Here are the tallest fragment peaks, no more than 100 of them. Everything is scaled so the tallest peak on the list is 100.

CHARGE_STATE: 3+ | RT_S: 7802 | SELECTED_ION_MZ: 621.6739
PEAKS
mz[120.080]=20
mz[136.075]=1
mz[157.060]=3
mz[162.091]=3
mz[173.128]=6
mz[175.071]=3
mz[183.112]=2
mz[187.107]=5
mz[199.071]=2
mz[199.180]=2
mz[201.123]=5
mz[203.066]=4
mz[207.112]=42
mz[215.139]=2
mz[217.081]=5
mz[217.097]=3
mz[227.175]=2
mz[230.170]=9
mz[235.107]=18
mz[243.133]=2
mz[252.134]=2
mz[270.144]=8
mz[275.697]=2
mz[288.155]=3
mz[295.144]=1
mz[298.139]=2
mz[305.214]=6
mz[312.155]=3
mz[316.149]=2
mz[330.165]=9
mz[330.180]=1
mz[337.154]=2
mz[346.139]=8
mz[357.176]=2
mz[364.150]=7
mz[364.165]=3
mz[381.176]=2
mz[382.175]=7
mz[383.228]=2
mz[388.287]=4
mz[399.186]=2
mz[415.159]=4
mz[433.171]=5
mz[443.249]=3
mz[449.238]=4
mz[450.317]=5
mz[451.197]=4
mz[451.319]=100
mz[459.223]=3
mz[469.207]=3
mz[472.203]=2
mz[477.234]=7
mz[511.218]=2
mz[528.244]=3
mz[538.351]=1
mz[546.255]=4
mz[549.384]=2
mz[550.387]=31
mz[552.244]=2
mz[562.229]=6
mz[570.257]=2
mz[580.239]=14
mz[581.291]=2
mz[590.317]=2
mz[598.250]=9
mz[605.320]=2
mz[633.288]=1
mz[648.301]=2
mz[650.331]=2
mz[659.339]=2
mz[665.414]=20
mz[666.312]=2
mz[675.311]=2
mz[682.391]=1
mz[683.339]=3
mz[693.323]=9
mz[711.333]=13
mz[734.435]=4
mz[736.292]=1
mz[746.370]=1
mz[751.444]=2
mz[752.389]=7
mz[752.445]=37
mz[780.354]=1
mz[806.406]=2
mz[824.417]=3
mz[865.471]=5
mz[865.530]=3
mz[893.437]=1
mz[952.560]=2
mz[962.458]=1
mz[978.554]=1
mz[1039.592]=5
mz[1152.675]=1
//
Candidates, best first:
1) SFFSEIISSISDVK(+304.21), probability 0.99
PTMs: a TMTpro tag on K14
Mass error: +0.0 ppm
Explained intensity: 81%
Bonds covered: 12 of 13
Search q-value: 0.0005
Measured neutral mass: 1862.000 Da
Order taken from the database: S1-F2
Labelled peaks:
| m/z | ion |
|---|---|
| 120.080 | imm. F |
| 157.060 | internal SS-H2O |
| 173.128 | internal IS-CO |
| 175.071 | internal SS |
| 183.112 | internal IS-H2O |
| 199.071 | internal SE-H2O |
| 199.180 | internal II-CO |
| 201.123 | internal IS |
| 203.066 | internal SD |
| 207.112 | a2 |
| 215.139 | internal EI-CO |
| 217.081 | internal SE |
| 217.097 | b2-H2O |
| 227.175 | internal II |
| 235.107 | b2 |
| 243.133 | internal EI |
| 270.144 | internal ISS-H2O |
| 275.697 | y2²⁺ |
| 288.155 | internal ISS |
| 295.144 | internal FF |
| 298.139 | internal ISD-H2O |
| 305.214 | intact tag |
| 312.155 | internal SEI-H2O |
| 316.149 | internal ISD |
| 330.165 | internal SEI |
| 346.139 | internal FSE-H2O |
| 364.150 | internal FSE |
| 364.165 | b3-H2O |
| 382.175 | b3 |
| 443.249 | internal SEII |
| 451.197 | b4-H2O |
| 451.319 | y1 |
| 469.207 | b4 |
| 477.234 | internal FSEI |
| 511.218 | internal FFSE |
| 550.387 | y2 |
| 570.257 | a5 |
| 580.239 | b5-H2O |
| 598.250 | b5 |
| 665.414 | y3 |
| 683.339 | a6 |
| 693.323 | b6-H2O |
| 711.333 | b6 |
| 734.435 | y4-H2O |
| 752.445 | y4 |
| 806.406 | b7-H2O |
| 824.417 | b7 |
| 865.530 | y5 |
| 893.437 | b8-H2O |
| 952.560 | y6 |
| 1039.592 | y7 |
| 1152.675 | y8 |

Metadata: Source species: Mus musculus. Sample conditions: material: chondrocytes; extract: total protein (unenriched); fraction: 11. Enzyme: trypsin. Spectra were acquired on Orbitrap Fusion Lumos.